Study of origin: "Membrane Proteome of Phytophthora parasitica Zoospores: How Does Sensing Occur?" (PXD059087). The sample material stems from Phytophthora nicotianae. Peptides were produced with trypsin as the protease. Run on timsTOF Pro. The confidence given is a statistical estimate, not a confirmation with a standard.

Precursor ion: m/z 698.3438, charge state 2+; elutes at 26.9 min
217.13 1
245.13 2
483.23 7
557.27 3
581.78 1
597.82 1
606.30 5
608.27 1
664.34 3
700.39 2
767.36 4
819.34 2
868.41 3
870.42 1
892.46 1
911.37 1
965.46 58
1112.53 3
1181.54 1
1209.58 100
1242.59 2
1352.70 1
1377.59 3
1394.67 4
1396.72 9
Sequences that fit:
1) SVPFPTDGYVADK: 0.90
Chemical formula: C64H94N14O21
Precursor mass error: +0.9 ppm
Backbone bonds with an ion: 5 of 12
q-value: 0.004
Observed mass: 1394.673 Da
Specificity: one end was not made by the enzyme
Order not shown by the fragments: S1-V2, D7-K13
Labelled peaks:
  767.36 y_7
  868.41 y_8 +T
  965.46 y_9 +P
  483.23 y_9(2+)
  1112.53 y_10 +F
  1209.58 y_11 +P
  217.13 internal PF-CO
  245.13 internal PF